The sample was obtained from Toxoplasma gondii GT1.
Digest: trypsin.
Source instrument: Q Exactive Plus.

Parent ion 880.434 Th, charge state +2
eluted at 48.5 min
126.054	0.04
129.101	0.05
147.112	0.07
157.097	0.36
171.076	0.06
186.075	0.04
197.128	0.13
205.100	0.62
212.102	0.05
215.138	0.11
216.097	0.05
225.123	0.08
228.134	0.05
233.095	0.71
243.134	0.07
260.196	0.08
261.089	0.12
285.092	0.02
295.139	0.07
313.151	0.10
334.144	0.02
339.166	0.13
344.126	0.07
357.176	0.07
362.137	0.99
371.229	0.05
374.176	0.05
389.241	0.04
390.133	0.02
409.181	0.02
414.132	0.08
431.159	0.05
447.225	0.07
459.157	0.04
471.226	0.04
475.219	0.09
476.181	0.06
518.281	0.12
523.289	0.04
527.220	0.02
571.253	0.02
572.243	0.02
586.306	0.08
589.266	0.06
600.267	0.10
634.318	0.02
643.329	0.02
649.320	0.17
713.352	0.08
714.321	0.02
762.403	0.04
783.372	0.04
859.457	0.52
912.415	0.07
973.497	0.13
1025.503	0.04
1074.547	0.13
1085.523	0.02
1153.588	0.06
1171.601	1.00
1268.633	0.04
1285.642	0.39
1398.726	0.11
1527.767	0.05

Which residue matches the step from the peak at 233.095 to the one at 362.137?
The peaks are 129.042 apart, matching glutamate (E) with residue mass 129.043.

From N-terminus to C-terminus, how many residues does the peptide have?
A total of 15 residues.

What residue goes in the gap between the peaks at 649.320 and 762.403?
Observed 113.083, residue mass 113.084, matched to leucine or isoleucine (L/I).

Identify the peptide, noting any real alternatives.
TMEINPTNPIMEELK
Conf.: secure
Other contenders: none close

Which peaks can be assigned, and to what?
y1 at 147.112, y2 at 260.196, y3 at 389.241, y4 at 518.281, y5 at 649.320, y6 at 762.403, y7 at 859.457, y8 at 973.497, y9 at 1074.547, y10 at 1171.601, y10 2+ at 586.306, y11 at 1285.642, y11 2+ at 643.329, y12 at 1398.726, y13 at 1527.767, b2 at 233.095, b3 at 362.137, b4 at 475.219, b5 at 589.266, y1-H2O at 129.101, y3-H2O at 371.229, y10-H2O at 1153.588, y11-H2O 2+ at 634.318, b3-H2O at 344.126, b5-H2O at 571.253, b5-NH3 at 572.243, a2 at 205.100, a3 at 334.144, a4 at 447.225, int. NP at 212.102, int. EI-CO at 215.138, int. TN at 216.097, int. EI-H2O at 225.123, int. IN at 228.134, int. EI at 243.134, int. ME at 261.089, int. NPT-H2O at 295.139, int. NPT at 313.151, int. EIN-H2O at 339.166, int. EIN at 357.176, int. MEI at 374.176, int. MEE at 390.133, int. PIME at 471.226, int. PTNPI at 523.289, int. PIMEE at 600.267, int. PIMEEL at 713.352

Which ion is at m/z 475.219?
m/z 475.219 is due to b4, that is, the first 4 residues (TMEI), charge 1+.

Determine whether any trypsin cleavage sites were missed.
Missed sites: 0.